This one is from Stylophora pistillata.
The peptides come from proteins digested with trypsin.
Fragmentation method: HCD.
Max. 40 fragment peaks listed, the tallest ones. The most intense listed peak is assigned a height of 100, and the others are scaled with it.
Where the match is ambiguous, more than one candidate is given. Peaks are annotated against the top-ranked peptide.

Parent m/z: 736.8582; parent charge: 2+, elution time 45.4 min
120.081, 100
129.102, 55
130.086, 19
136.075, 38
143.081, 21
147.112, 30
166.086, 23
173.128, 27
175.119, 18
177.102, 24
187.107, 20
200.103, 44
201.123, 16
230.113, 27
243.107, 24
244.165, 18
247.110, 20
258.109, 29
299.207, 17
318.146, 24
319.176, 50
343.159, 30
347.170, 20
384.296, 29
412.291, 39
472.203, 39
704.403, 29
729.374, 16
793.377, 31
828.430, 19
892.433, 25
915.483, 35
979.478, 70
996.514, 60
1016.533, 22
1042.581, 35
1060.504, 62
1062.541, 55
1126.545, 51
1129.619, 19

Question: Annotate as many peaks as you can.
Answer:
m/z 147.112: y1 +K
m/z 793.377: y6
m/z 892.433: y7 +V
m/z 979.478: y8 +S
m/z 1126.545: y9 +F
m/z 143.081: b2 +AA
m/z 200.103: b3 +G
m/z 347.170: b4 +F
m/z 129.102: y1-H2O
m/z 130.086: y1-NH3
m/z 729.374: y6-CH4SO
m/z 915.483: y8-CH4SO
m/z 1062.541: y9-CH4SO
m/z 319.176: a4
m/z 120.081: immonium F

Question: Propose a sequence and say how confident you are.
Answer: AAGFFSVM[+15.9949]EQELK, probability 99%

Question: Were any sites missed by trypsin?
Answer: Count: 0.

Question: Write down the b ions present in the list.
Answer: b2, b3 and b4.

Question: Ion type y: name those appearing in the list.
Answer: y1, y6, y7, y8 and y9.

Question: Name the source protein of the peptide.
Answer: Uncharacterized protein (AWC38_SpisGene9424, A0A2B4SBH5), residues 233 to 245 (not unique: other genes encoding it, 1).